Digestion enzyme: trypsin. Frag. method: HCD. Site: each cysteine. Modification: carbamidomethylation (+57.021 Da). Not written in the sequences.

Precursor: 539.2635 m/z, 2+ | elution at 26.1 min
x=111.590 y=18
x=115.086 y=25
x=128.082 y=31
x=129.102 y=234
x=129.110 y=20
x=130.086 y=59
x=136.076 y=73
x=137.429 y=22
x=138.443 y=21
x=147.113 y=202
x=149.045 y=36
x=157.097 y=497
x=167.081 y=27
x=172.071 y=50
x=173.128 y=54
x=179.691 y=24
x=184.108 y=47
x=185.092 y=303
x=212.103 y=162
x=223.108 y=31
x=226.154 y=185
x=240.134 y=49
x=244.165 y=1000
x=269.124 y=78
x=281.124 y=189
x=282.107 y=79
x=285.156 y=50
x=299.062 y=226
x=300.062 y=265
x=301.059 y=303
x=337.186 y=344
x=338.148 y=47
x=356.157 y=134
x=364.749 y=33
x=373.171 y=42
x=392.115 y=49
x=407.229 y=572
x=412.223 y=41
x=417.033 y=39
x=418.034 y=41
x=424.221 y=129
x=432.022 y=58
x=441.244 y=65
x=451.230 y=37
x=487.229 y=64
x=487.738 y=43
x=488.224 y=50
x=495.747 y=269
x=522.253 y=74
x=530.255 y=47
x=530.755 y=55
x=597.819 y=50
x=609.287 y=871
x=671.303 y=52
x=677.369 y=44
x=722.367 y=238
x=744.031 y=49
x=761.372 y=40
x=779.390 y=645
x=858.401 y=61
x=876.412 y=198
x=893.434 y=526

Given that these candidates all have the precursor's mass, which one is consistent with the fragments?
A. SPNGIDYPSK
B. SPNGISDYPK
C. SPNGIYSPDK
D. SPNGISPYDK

B, i.e. SPNGISDYPK. Matched b and y ions by option: 8 for A, 12 for B, 8 for C and 9 for D.

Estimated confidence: 0.99
Peak identities:
y1-18: 129.102
y1-17: 130.086
Y immonium: 136.076
y1: 147.113
a2: 157.097
b2-18: 167.081
internal NG: 172.071
internal PN-28: 184.108
b2: 185.092
internal PN: 212.103
y2-18: 226.154
y2: 244.165
internal PNG: 269.124
b3-18: 281.124
b3-17: 282.107
internal NGI: 285.156
b4-18: 338.148
b4: 356.157
internal GISD: 373.171
y3: 407.229
b5-18: 451.230
y9-17^2: 487.229
y9^2: 495.747
y4: 522.253
precursor-18^2: 530.255
precursor-17^2: 530.755
y5: 609.287
b7: 671.303
y6: 722.367
y7-18: 761.372
y7: 779.390
y8-17: 876.412
y8: 893.434